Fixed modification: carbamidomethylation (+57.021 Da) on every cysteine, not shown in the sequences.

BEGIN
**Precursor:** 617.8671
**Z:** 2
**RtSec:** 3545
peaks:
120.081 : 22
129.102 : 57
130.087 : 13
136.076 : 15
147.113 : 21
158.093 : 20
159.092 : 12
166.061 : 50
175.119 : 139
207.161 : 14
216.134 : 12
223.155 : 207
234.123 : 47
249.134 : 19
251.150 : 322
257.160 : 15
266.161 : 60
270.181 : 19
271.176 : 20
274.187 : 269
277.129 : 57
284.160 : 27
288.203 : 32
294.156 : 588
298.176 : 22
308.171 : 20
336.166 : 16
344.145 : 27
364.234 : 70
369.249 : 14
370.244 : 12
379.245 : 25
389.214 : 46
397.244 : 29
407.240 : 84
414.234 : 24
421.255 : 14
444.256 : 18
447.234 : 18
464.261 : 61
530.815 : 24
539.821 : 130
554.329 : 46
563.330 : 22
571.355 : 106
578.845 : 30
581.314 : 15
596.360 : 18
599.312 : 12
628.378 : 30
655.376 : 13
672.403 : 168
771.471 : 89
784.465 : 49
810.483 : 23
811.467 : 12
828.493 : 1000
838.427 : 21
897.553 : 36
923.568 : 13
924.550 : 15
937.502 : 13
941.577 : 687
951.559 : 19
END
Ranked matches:
1. [Carbamyl]-LHLGVTPSVIR (99%)
Modified residues: carbamylation on the N-terminus
Molecular formula: C55H95N17O15
Calculated monoisotopic mass: 1233.7194 Da
Backbone bonds with an ion: 8 of 10
Species: Homo sapiens
Measured neutral mass: 1233.720 Da
Order not fixed by the main ion series: P7-V9
Peak assignments:
129.102: a1
158.093: y1-NH3
175.119: y1
223.155: int HL-CO
251.150: int HL
266.161: a2
270.181: int LGV
271.176: y2-NH3
284.160: int PSV
288.203: y2
294.156: b2
298.176: int VTP
308.171: int HLG
370.244: y3-NH3
379.245: a3
397.244: int PSVI
407.240: b3
464.261: b4
530.815: b10(2+)
539.821: y10(2+)
554.329: y5-NH3
563.330: b5
571.355: y5
655.376: y6-NH3
672.403: y6
771.471: y7
810.483: y8-H2O
811.467: y8-NH3
828.493: y8
923.568: y9-H2O
924.550: y9-NH3
941.577: y9

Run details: Sample organism: Homo sapiens. Sample details: clinical group: histologically normal; time: fetal; material: gut; extract: basic reversed-phase peptide fractionation; method: basic reversed-phase fractionation, LTQ Orbitrap Elite; fraction: 15. Precursor fragmentation: HCD.